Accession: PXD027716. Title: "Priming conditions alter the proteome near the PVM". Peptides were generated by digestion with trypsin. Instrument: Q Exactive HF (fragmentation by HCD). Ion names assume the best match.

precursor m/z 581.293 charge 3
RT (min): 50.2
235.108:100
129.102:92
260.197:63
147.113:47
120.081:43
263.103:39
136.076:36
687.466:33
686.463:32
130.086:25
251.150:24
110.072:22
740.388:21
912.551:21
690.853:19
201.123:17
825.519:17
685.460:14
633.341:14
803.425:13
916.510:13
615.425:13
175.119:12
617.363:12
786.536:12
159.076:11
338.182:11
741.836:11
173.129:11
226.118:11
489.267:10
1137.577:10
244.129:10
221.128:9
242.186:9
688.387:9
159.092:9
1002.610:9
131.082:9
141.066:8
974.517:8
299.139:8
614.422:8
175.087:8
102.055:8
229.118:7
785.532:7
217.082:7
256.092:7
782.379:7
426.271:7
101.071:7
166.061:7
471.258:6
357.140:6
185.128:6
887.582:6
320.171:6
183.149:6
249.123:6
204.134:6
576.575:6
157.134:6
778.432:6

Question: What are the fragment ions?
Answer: 147.113 = y1 +K, 260.197 = y2 +L, 489.267 = y4 +ND, 617.363 = y5 +K, 974.517 = y8 +DEL, 1137.577 = y9 +Y, 633.341 = y10++ +K, 690.853 = y11++ +D, 740.388 = y12++ +V, 263.103 = b2 +DF, 741.836 = b12++, 129.102 = y1-H2O, 130.086 = y1-NH3, 242.186 = y2-H2O, 471.258 = y4-H2O, 235.108 = a2, 201.123 = int. DL-CO, 229.118 = int. DL, 244.129 = int. DK, 102.055 = immonium E, 120.081 = immonium F, 136.076 = immonium Y

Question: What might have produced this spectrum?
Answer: DFVDKYDELKNDLK
Posterior probability: 99%